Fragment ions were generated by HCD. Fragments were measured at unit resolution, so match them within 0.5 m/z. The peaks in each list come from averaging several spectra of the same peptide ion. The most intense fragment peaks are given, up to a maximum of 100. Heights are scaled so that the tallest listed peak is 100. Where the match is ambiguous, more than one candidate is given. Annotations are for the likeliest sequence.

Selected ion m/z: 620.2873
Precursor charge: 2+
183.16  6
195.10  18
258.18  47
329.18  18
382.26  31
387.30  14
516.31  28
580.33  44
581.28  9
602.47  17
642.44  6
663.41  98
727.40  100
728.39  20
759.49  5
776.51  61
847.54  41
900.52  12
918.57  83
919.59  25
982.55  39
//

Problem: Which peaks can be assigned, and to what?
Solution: 580.33 is y4, 727.40 is y5 +F, 982.55 is y8 +AAL, 258.18 is b2 +QE, 329.18 is b3 +A, 918.57 is b8, 382.26 is b4-H2O, 642.44 is b6-H2O, 900.52 is b8-H2O, 581.28 is y4 13C, 728.39 is y5 13C, 919.59 is b8 13C

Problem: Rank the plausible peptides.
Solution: QEAALFEEM(+15.99)R
Match confidence: 99%

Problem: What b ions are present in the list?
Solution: b2, b3 and b8.

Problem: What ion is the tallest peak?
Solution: That peak, m/z 727.40, is y5: the last 5 residues (FEEMR), charge 1+.

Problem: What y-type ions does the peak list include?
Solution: y4, y5 and y8.